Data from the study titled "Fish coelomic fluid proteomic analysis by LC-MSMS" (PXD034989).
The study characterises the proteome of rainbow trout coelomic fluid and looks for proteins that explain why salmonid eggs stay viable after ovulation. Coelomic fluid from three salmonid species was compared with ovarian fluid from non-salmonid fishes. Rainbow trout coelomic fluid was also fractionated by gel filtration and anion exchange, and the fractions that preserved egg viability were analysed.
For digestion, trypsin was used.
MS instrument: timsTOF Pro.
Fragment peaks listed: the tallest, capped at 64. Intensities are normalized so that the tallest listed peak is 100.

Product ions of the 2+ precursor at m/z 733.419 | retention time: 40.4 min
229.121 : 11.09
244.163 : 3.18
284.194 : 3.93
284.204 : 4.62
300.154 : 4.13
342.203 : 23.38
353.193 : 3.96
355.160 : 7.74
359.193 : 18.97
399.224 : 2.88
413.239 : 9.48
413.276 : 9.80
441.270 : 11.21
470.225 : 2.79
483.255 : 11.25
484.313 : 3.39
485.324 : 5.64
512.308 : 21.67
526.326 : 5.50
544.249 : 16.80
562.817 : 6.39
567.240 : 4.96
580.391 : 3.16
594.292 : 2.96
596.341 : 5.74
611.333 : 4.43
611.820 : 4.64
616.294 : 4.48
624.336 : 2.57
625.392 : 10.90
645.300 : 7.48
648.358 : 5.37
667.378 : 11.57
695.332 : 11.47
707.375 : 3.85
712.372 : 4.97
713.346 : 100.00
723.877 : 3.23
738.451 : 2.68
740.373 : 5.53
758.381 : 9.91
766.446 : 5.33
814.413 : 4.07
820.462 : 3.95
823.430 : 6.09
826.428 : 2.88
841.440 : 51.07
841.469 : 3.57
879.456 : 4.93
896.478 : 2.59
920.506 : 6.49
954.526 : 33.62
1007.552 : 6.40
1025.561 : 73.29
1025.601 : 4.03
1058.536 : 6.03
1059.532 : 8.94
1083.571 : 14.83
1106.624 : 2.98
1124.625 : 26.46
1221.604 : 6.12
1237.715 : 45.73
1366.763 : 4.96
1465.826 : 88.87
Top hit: VELVAIKPAGEPDK, probability 99%
Molecular formula: C66H112N16O21; Theoretical neutral mass: 1464.8188 Da; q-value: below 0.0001; Source protein: Uncharacterized LOC116054692 (LOC116054692, A0A8C9Y2M6); Location: 584-597; Residues whose order the peaks leave open: A9-E11, P12-K14
Assignments:
b2: 229.121
int(LVA): 284.194
b3: 342.203
int(PAGE): 355.160
y3: 359.193
int(ELVA): 413.239
a4: 413.276
b4: 441.270
y4-H2O: 470.225
a5: 484.313
b5: 512.308
y11 2+: 562.817
int(PAGEPD): 567.240
y6: 616.294
b6: 625.392
y7-H2O: 695.332
y7: 713.346
y8-H2O: 823.430
y8: 841.440
y9: 954.526
y10-H2O: 1007.552
y10: 1025.561
y11-H2O: 1106.624
y11: 1124.625
y12: 1237.715
y13: 1366.763
p: 1465.826
Apparently also in the isolation window: TAAHYTLIEGYPK, 2+, precursor 732.38. Ions: b5 544.249, b6 645.300, b7 758.381, y8 920.506, y9 1083.571